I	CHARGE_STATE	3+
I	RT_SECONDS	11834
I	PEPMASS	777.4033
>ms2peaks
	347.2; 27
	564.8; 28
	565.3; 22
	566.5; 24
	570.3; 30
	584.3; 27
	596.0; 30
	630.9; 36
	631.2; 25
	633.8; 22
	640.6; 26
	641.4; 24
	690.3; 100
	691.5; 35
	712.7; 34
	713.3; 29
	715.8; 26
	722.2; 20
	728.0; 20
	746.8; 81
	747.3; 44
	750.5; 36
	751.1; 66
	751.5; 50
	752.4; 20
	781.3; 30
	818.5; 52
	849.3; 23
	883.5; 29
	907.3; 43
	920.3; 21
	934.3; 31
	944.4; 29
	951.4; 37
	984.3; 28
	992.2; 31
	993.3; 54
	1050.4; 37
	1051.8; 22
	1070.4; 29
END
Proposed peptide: VQTQEHAIYPLVISWFADGR 0.99
Elemental formula: C108H160N28O30; Calculated monoisotopic mass: 2329.1855 Da; Explained intensity: 45%; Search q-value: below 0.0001; Protein match: Phosphoribosylglycinamide formyltransferase (purN, P08179); Species: Escherichia coli; Precursor neutral mass: 2329.188 Da; Order not shown by the fragments: V1-Q2, T3-I8, F16-A17, D18-R20
Peak labels: 347.2 y_3, 565.3 y_5, 751.1 y_6, 951.4 y_8, 1050.4 y_9, 630.9 y_11++, 712.7 y_12++, 1051.8 y_18++, 907.3 b_8, 1070.4 b_9, 584.3 b_10++, 640.6 b_11++, 690.3 b_12++, 746.8 b_13++, 883.5 b_15++

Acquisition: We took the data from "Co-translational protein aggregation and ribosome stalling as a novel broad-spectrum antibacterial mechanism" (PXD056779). The sample was sourced from Escherichia coli. Sample conditions: material: cells. The protease used was trypsin. Measured on LTQ Orbitrap Elite. Fragment masses are of low resolution, good to about 0.5 m/z.